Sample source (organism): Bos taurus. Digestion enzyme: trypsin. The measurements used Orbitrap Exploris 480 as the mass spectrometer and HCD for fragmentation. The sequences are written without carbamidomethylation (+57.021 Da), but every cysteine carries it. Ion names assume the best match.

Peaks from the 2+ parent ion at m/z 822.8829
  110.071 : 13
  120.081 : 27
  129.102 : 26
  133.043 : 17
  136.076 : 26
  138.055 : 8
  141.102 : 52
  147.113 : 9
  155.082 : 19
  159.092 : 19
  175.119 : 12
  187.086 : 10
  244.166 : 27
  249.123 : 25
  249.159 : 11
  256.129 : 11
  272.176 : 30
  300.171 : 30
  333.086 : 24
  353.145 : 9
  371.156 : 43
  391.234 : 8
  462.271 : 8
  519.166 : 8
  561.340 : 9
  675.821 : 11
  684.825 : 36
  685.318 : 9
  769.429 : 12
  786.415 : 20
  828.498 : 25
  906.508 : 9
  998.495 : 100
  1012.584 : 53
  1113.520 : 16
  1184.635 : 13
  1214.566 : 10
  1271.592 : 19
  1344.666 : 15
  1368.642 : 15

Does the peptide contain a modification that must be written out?
No, nothing to report.

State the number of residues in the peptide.
14 residues in total.

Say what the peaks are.
175.12 is y1 +R | 786.42 is y6 | 998.50 is y8 +PD | 1113.52 is y9 +D | 1214.57 is y10 +T | 1271.59 is y11 +G | 1368.64 is y12 +P | 684.83 is y12++ | 675.82 is y12-H2O++ | 249.12 is a2 | 256.13 is PGT internal | 371.16 is PGTD internal | 120.08 is immonium F | 136.08 is immonium Y

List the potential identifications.
EFPGTDPDTLSYFR, near certain, 99%

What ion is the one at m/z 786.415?
The m/z 786.415 peak is y6, meaning the last 6 residues (TLSYFR), charge 1+.

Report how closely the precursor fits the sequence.
Calculated m/z 822.8807 implies an error of +2.7 ppm.